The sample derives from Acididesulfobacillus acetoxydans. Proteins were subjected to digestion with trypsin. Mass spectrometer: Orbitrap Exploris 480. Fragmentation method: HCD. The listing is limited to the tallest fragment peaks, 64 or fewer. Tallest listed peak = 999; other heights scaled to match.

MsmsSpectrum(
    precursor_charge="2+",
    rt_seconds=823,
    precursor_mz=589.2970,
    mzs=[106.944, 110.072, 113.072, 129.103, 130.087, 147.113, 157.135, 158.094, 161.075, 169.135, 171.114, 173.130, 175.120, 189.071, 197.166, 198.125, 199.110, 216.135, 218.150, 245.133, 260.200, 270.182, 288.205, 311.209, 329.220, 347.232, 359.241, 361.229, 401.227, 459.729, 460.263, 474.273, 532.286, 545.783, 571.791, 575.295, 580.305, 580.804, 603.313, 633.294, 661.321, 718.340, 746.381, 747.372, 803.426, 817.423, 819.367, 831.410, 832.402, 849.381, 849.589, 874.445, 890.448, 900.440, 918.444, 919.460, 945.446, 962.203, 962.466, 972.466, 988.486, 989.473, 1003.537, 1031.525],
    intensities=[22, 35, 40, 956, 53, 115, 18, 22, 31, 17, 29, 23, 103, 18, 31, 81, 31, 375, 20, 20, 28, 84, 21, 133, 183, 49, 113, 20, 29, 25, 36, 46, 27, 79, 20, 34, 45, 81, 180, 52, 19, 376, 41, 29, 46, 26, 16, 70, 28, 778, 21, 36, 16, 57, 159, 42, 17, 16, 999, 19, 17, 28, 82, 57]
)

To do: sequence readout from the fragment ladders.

Since the precursor at m/z 589.2970 has charge 2+, its neutral mass is 1176.579 Da.

y-ion ladder, read starting at the C-terminus, from H2O plus a proton (19.018):
y1 175.120: +156.102 = R
y2 288.205: +113.085 = L/I
y3 359.241: +71.036 = A
y4 474.273: +115.032 = D
y5 603.313: +129.040 = E
y6 718.340: +115.027 = D
y7 849.381: +131.041 = M
y8 962.466: +113.085 = L/I
Taking the last y ion from MH+ leaves 215.12 = a gap consistent with K + S

b ladder from the N-terminus, baseline proton = 1.007:
b2 216.135: +215.128 = a gap consistent with K + S
b3 329.220: +113.085 = L/I
b4 460.263: +131.043 = M
b5 575.295: +115.032 = D
b7 819.367: +244.072 = a gap consistent with D + E, or M(+15.99) + P
From the final b ion to the whole peptide (MH+ minus water): 340.21 = an unread stretch

Sequence with mass gaps: [215.128 Da]LMDEDALR. L is written for L/I.

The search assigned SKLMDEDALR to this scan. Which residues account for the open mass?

SK weighs 215.127, for the gap of 215.128.
The peptide's calculated mass is 1176.581 Da.

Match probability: 90%
Peaks accounted for: 158.09: y_1-NH3, 175.12: y_1, 198.13: b_2-H2O, 199.11: b_2-NH3, 216.14: b_2, 245.13: int(LM), 288.21: y_2, 311.21: b_3-H2O, 329.22: b_3, 359.24: y_3, 460.26: b_4, 474.27: y_4, 545.78: y_9^2, 575.30: b_5, 603.31: y_5, 718.34: y_6, 819.37: b_7, 849.38: y_7, 945.45: y_8-NH3, 962.47: y_8
Further peaks fit a co-eluting peptide: NFRNEGISIK, 2+, precursor 589.32. Ions: 147.11: y_1, 260.20: y_2, 347.23: y_3, 831.41: b_7, 918.44: b_8, 1031.53: b_9